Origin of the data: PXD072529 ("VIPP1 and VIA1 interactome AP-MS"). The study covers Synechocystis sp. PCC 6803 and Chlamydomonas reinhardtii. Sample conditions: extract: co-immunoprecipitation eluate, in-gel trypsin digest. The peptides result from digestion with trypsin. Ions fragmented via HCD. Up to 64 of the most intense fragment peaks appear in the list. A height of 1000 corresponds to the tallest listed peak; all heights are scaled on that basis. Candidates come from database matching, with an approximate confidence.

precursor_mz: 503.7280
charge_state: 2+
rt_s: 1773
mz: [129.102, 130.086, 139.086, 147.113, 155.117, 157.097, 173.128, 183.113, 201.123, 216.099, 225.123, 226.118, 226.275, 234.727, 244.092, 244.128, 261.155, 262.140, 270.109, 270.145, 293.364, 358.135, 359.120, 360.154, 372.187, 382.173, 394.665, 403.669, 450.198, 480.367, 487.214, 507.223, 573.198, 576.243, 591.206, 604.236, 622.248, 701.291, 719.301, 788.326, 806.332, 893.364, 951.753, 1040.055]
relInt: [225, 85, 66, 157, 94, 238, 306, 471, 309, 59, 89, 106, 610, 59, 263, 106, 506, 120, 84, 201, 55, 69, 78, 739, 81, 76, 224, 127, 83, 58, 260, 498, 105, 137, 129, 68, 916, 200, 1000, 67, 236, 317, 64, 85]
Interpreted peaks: y1-H2O 129.102 | y1-NH3 130.086 | y1 147.113 | a2 173.128 | b2-H2O 183.113 | b2 201.123 | y2-H2O 244.128 | y2 262.140 | internal-PN(+0.98)G 270.109 | b3-H2O 270.145 | y7^2 360.154 | y8-H2O^2 394.665 | y8^2 403.669 | y4 450.198 | y5 507.223 | internal-PN(+0.98)GGMD 573.198 | y6-H2O 604.236 | y6 622.248 | y7-H2O 701.291 | y7 719.301 | y8-H2O 788.326 | y8 806.332 | y9 893.364
Likeliest peptide: LSSPN(+0.98)GGMDK
Estimated confidence: 99%
Close rivals: nothing close
Molecular formula: C40H67N11O17S
Theoretical neutral mass: 1005.4437 Da
Intensity explained: 68%
Bonds covered: 8 of 9
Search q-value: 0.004
Organism: Chlamydomonas reinhardtii
Precursor neutral mass: 1005.441 Da
Order not fixed by the main ion series: G7-M8